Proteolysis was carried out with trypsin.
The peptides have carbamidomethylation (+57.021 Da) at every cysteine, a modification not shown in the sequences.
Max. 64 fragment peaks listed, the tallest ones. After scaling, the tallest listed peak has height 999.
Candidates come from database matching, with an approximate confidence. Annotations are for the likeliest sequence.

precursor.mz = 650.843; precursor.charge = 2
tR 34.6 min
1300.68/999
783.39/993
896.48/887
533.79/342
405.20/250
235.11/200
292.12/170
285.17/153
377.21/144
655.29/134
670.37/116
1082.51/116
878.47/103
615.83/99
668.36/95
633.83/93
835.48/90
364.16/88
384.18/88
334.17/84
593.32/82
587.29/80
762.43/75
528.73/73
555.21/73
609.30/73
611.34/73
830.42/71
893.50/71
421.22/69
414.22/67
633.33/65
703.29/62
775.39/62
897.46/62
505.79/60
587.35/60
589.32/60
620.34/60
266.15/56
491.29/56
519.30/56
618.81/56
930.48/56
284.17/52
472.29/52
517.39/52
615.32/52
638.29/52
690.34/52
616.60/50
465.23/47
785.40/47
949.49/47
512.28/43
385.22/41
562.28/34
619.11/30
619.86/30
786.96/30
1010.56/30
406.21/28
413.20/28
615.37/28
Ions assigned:
| m/z | ion |
|---|---|
| 284.17 | y2 +HK |
| 413.20 | y3 +E |
| 512.28 | y4 +V |
| 611.34 | y5 +V |
| 668.36 | y6 +G |
| 783.39 | y7 +D |
| 896.48 | y8 +I |
| 533.79 | y10++ +GL |
| 235.11 | b2 +AY |
| 292.12 | b3 +G |
| 405.20 | b4 +L |
| 633.33 | b6 +ID |
| 690.34 | b7 +G |
| 593.32 | y5-H2O |
| 878.47 | y8-H2O |
| 615.32 | b6-H2O |
| 1300.68 | precursor |
Match: AYGLIDGVVEHK
Chance of being right: 99%
Monoisotopic mass: 1299.6823 Da
Bond coverage: 9 of 11
Observed mass: 1299.671 Da